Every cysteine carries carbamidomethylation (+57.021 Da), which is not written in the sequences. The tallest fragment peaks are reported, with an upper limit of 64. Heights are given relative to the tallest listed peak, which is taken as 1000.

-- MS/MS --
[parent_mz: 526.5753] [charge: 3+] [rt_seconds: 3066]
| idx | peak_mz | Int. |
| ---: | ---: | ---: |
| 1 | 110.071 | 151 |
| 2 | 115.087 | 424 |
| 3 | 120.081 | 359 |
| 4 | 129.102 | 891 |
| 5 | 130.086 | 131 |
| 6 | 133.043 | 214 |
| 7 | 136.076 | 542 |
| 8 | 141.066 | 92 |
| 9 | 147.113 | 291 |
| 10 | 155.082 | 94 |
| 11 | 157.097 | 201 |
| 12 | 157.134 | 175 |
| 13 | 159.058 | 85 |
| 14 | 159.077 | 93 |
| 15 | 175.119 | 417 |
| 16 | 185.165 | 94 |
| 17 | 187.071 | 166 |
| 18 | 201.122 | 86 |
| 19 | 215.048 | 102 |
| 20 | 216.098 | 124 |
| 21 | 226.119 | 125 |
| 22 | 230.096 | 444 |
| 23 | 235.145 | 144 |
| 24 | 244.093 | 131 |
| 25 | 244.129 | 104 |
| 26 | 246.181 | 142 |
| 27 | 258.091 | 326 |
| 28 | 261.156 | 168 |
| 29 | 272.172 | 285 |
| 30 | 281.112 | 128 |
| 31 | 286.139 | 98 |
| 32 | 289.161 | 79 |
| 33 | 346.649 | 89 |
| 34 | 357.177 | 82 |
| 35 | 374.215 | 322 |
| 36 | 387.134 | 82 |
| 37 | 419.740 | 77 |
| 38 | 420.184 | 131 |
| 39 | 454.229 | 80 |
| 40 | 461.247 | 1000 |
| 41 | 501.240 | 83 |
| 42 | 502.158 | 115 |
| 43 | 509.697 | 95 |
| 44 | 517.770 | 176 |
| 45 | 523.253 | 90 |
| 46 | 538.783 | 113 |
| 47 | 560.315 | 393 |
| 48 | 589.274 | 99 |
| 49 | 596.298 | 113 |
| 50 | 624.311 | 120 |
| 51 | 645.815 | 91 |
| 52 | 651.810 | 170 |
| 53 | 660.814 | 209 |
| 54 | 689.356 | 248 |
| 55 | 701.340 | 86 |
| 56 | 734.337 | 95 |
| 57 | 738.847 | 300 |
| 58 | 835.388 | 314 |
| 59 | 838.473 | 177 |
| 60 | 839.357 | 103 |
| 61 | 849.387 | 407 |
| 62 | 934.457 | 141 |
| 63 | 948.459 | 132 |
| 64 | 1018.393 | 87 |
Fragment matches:
175.119  y1
374.215  y4
461.247  y5
560.315  y6
689.356  y7
849.387  y8
948.459  y9
538.783  y10(2+)
596.298  y11(2+)
660.814  y12(2+)
258.091  b2
387.134  b3
502.158  b4
1018.393  b8
509.697  b8(2+)
651.810  y12-H2O(2+)
230.096  a2
216.098  internal-SGA
226.119  internal-VSG-H2O
244.129  internal-VSG
133.043  Imm-C(cam)
Peptide: [+26.0157]-ACEDKVCEVSGAAR
Confidence: 85%
Competing matches: none in contention
PTMs: an acetaldehyde adduct on the N-terminus
Monoisotopic mass: 1576.6974 Da
Share of listed intensity explained: 41%
Backbone bonds with an ion: 10 of 13
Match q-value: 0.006
Precursor neutral mass: 1576.704 Da
Stretches of unproven order: A1-C2, G11-A13

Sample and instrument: Organism: Nematostella vectensis. Digest: trypsin. The fragmentation method was HCD, and the measurements were made on Q Exactive.